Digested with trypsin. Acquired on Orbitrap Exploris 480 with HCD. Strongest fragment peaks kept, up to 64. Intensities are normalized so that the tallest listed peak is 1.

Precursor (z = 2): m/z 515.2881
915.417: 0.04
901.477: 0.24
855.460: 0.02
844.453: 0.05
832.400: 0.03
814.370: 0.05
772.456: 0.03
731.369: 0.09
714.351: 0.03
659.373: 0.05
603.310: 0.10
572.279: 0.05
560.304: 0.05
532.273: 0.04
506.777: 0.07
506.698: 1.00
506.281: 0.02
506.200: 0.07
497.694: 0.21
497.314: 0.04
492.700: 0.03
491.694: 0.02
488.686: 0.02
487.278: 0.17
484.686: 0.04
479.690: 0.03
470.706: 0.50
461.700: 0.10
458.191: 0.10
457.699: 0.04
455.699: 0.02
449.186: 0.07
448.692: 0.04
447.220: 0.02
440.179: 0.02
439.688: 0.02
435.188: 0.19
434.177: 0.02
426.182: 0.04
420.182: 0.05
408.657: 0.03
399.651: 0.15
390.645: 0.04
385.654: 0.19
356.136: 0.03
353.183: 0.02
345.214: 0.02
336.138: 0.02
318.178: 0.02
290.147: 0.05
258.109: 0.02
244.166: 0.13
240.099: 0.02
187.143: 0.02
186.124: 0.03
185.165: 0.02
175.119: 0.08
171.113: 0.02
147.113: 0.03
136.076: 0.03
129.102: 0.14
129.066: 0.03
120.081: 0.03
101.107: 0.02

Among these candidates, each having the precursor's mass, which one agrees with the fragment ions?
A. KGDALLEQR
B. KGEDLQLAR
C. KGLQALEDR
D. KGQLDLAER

Option C: KGLQALEDR. Matched fragment ions of the b and y series: 5 for A, 5 for B, 9 for C and 6 for D.

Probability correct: 0.99
Marked peaks:
mz,ion
101.11,a1
175.12,y1
186.12,b2
290.15,y2
506.28,prec-H2O²⁺
506.78,prec-NH3²⁺
532.27,y4
603.31,y5
731.37,y6
844.45,y7
855.46,b8
901.48,y8